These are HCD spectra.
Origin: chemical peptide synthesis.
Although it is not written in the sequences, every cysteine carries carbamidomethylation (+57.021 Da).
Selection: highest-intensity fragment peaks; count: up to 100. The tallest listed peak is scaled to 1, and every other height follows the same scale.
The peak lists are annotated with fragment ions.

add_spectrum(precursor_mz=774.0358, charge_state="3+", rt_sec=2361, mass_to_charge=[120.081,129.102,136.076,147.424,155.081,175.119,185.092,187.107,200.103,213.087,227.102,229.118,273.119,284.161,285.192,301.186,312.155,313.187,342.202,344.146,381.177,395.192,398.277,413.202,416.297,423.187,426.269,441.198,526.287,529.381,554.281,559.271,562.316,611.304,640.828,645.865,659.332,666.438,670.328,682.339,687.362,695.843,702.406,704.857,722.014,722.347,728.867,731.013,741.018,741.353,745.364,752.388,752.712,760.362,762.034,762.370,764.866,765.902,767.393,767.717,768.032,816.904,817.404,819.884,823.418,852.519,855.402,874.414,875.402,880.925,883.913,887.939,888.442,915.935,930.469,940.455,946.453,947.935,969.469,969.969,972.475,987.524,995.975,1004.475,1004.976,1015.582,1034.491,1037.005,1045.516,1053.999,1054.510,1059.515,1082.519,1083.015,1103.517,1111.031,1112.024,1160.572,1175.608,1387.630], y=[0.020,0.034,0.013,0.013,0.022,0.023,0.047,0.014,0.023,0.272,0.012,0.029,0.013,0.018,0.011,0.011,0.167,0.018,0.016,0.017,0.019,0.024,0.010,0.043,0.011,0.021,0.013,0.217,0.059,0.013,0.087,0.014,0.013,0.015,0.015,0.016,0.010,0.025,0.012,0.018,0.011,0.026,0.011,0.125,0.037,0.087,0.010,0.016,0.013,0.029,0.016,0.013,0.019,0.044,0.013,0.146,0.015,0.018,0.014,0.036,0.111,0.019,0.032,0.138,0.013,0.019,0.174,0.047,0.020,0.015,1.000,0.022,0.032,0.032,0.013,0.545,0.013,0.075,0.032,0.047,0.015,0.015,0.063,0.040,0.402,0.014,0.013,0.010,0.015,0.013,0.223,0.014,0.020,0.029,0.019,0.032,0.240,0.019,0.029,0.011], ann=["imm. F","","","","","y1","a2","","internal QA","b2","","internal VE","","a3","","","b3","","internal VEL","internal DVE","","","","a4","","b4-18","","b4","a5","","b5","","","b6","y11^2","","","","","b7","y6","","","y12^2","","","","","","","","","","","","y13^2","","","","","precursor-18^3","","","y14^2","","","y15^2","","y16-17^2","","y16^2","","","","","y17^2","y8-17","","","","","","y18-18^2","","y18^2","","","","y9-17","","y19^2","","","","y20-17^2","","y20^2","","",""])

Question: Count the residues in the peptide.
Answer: It has 21 residues.

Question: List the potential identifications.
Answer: PDVELGADDQAFVFEGNRGQR [secure, 99%]

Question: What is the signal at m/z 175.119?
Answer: The ion at m/z 175.119 is y1, corresponding to the last residue (R), charge 1+.